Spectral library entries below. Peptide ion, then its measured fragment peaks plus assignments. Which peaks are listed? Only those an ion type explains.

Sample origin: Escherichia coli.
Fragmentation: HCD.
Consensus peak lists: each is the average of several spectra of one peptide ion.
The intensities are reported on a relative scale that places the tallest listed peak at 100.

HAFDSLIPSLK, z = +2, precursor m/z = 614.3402
110.071 [100.0] [imm(H)]
120.081 [65.3] [imm(F)]
129.102 [41.4] [y1-H2O]
130.086 [23.4] [y1-NH3]
147.113 [38.2] [y1]
157.097 [7.3] [int. PS-CO]
167.081 [10.6] [int. PS-H2O]
173.128 [8.0] [int. SL-CO]
181.109 [35.0] [a2]
183.113 [6.4] [int. SL-H2O]
183.149 [11.3] [int. IP-CO]
185.092 [15.5] [int. PS]
201.124 [10.5] [int. SL]
203.067 [5.7] [int. DS]
209.104 [61.0] [b2]
211.144 [7.7] [int. IP]
219.115 [9.6] [int. AF]
260.197 [17.5] [y2]
338.161 [10.5] [b3-H2O]
347.229 [12.0] [y3]
350.135 [8.2] [int. FDS]
356.172 [6.0] [b3]
426.272 [6.6] [y4-H2O]
444.282 [66.9] [y4]
463.219 [5.2] [int. FDSL]
471.199 [9.6] [b4]
540.219 [7.7] [b5-H2O]
558.230 [10.9] [b5]
643.320 [11.0] [a6]
653.305 [20.6] [b6-H2O]
671.315 [25.0] [b6]
756.405 [5.6] [a7]
784.399 [18.2] [b7]
P(correct): 0.99